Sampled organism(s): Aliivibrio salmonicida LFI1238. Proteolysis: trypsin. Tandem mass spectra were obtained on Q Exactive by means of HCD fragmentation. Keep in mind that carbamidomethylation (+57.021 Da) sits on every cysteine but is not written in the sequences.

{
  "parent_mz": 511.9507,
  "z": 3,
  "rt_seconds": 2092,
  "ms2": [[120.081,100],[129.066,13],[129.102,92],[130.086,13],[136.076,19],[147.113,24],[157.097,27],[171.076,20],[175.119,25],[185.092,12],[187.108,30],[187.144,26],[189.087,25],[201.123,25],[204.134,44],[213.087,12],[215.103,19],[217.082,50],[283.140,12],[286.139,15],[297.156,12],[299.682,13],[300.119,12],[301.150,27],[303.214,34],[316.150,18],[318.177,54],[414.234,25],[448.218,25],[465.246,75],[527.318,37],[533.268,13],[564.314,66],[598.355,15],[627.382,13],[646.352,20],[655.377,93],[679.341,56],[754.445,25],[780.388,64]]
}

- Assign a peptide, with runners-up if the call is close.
  #1 KADVLAGVTDVFNGK: strong

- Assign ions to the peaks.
  immonium F: 120.081
b7: 655.377
y1-H2O: 129.102
y4: 465.246
y5: 564.314
y7: 780.388
y6: 679.341
y3: 318.177
internal TD: 217.082
y2: 204.134
b5: 527.318
y2-NH3: 187.108
y3-NH3: 301.150
internal GV: 157.097
b4: 414.234
internal TD-CO: 189.087
internal VT: 201.123
b8: 754.445
y4-NH3: 448.218
y1: 147.113
internal DV: 215.103
internal VTD: 316.150
b6: 598.355
internal ADV: 286.139
a7: 627.382
b6 2+: 299.682
y1-NH3: 130.086
internal AG: 129.066
b3-H2O: 297.156